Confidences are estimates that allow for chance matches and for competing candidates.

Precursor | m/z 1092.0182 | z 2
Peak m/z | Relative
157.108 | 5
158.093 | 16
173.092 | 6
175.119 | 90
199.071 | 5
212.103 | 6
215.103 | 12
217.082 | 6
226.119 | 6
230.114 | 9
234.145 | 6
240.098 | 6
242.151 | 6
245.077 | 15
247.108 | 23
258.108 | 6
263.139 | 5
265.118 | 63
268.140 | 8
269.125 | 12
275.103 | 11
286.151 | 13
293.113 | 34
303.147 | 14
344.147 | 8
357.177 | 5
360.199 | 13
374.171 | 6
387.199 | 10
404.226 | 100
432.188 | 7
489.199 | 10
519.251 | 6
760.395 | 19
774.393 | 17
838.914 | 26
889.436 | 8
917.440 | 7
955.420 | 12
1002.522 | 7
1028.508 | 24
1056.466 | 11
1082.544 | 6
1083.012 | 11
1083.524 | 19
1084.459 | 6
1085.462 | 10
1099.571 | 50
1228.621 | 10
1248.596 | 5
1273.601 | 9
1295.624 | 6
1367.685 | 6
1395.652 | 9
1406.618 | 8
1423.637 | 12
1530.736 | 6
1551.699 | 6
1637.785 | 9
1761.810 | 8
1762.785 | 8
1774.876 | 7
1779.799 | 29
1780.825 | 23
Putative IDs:
- EYVDEYREPLEQLDTQR | almost certain
Mods: none | Elemental formula: C94H143N25O35 | Calculated monoisotopic mass: 2182.0178 Da | Mass error: +1.8 ppm | Intensity explained: 77% | Protein: Uncharacterized protein (CHLRE_11g467582v5, A0A2K3D7C7) | Peptide ends: one end was not made by the enzyme | Order taken from the database: E1-Y2, V3-D4, Y6-R7, T15-Q16
Peak assignments:
- 157.108: y(1)-H2O
- 158.093: y(1)-NH3
- 175.119: y(1)
- 199.071: internal DT-H2O
- 212.103: internal TQ-H2O
- 215.103: internal VD
- 217.082: internal DT
- 230.114: internal TQ
- 240.098: internal EQ-H2O
- 242.151: internal QL
- 245.077: internal DE
- 258.108: internal EQ
- 263.139: internal YV
- 265.118: a(2)
- 275.103: b(2)-H2O
- 286.151: y(2)-NH3
- 293.113: b(2)
- 344.147: internal VDE
- 357.177: internal QLD
- 374.171: b(3)-H2O
- 387.199: y(3)-NH3
- 404.226: y(3)
- 489.199: b(4)-H2O
- 519.251: y(4)
- 760.395: y(6)
- 774.393: y(12)++
- 838.914: y(13)++
- 889.436: y(7)
- 955.420: b(7)
- 1002.522: y(8)
- 1056.466: a(8)
- 1082.544: y(9)-NH3
- 1083.012: precursor-H2O++
- 1084.459: b(8)
- 1099.571: y(9)
- 1228.621: y(10)
- 1367.685: y(11)-NH3
- 1395.652: a(11)
- 1406.618: b(11)-NH3
- 1423.637: b(11)
- 1551.699: b(12)
- 1761.810: b(14)-H2O
- 1762.785: b(14)-NH3
- 1779.799: b(14)

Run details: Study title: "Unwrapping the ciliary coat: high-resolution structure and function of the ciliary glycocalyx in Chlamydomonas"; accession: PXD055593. Sample from Chlamydomonas reinhardtii. Peptides were produced with trypsin as the protease. The peptide ions were fragmented by HCD; the mass spectrometer was Q Exactive HF.